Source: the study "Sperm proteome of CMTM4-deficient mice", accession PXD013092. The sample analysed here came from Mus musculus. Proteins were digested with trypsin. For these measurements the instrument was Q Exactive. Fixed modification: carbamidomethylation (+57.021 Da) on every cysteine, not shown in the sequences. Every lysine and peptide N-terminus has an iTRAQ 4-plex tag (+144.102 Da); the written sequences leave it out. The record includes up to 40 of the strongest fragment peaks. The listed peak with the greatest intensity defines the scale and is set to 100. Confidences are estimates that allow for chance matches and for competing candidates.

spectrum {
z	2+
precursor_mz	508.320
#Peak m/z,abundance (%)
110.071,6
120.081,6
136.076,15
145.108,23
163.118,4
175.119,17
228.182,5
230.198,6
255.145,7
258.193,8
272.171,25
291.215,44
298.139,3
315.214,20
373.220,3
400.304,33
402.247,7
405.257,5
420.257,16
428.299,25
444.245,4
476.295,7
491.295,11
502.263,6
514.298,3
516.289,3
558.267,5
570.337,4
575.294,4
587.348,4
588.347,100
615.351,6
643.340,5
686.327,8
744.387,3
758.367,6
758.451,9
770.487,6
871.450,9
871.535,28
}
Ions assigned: 588.347 = y4; 291.215 = y1; 400.304 = a3; 428.299 = b3; 145.108 = intact tag; 315.214 = b2; 420.257 = y2; 491.295 = y3; 758.451 = y6; 258.193 = b1; 402.247 = y2-H2O; 230.198 = a1; 570.337 = y4-H2O; 298.139 = internal PAE
Ranked matches:
1. LGIPAEK | 99%
Mods: only the fixed ones
Formula: C41[13C]6H82N10[15N]2O12
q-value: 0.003
Residues the ladder does not order: none